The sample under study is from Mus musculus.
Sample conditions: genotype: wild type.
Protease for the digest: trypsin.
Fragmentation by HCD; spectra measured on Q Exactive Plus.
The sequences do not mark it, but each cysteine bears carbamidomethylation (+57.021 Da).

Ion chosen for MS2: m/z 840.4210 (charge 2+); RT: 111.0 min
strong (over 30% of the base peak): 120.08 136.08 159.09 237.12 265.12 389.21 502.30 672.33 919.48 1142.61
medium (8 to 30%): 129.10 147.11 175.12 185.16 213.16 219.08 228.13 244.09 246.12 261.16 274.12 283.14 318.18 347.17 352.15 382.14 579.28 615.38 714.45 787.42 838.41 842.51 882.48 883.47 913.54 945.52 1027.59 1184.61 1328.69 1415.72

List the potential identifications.
1. TYSWDNAQVILAGNK - 0.99

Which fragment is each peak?
  237.12 a2
  136.08 imm. Y
  502.30 y5
  389.21 y4
  1142.61 y11
  159.09 imm. W
  265.12 b2
  129.10 y1-H2O
  615.38 y6
  318.18 y3
  1415.72 y13
  147.11 y1
  1027.59 y10
  842.51 y8
  185.16 int VI-CO
  714.45 y7
  274.12 int SW
  213.16 int VI
  246.12 int SW-CO
  352.15 b3
  913.54 y9
  261.16 y2
  228.13 int QV
  1328.69 y12

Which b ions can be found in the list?
b2 and b3.